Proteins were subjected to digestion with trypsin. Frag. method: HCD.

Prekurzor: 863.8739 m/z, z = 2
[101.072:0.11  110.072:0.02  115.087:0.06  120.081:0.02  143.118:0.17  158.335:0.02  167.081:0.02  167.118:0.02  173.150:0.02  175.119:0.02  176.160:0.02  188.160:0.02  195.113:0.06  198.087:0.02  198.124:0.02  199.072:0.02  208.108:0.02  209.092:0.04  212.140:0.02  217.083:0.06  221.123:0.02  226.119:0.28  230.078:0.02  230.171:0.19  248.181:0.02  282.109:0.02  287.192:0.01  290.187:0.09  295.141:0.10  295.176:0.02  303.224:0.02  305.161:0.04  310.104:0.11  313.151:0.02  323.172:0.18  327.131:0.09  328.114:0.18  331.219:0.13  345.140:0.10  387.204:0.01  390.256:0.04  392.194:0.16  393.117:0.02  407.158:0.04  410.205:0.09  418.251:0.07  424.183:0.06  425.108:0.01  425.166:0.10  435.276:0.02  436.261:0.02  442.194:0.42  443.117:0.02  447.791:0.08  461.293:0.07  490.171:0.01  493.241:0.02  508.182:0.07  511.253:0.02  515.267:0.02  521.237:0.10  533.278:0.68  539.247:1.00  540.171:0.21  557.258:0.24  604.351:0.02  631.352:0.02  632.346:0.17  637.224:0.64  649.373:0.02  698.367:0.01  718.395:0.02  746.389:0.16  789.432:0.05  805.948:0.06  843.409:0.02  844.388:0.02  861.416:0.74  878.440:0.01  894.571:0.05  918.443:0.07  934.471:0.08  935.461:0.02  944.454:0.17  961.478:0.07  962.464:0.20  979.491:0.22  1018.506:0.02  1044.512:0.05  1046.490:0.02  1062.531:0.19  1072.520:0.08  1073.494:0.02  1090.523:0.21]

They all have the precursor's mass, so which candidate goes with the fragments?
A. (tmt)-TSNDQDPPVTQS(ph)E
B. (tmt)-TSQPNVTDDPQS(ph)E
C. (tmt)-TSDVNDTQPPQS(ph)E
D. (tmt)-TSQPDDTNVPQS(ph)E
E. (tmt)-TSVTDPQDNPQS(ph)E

(tmt)-TSDVNDTQPPQS(ph)E, choice C. A count of matched b and y ions gives 3 for A, 4 for B, 11 for C, 4 for D and 4 for E.

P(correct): 99%
Ions assigned: 101.072 is immonium Q; 167.118 is internal PP-CO; 195.113 is internal PP; 198.124 is internal QP-CO; 217.083 is y2-H3PO4; 226.119 is internal QP; 230.078 is internal ND; 230.171 is intact tag; 303.224 is a1; 323.172 is internal QPP; 331.219 is b1; 345.140 is y3-H3PO4; 390.256 is a2; 393.117 is internal PQS(ph); 418.251 is b2; 425.108 is y3-H2O; 442.194 is y4-H3PO4; 443.117 is y3; 490.171 is internal PPQS(ph); 515.267 is b3-H2O; 533.278 is b3; 539.247 is y5-H3PO4; 540.171 is y4; 604.351 is a4; 632.346 is b4; 637.224 is y5; 718.395 is a5; 746.389 is b5; 843.409 is b6-H2O; 844.388 is b6-NH3; 861.416 is b6; 934.471 is a7; 944.454 is b7-H2O; 962.464 is b7; 1062.531 is a8; 1072.520 is b8-H2O; 1073.494 is b8-NH3; 1090.523 is b8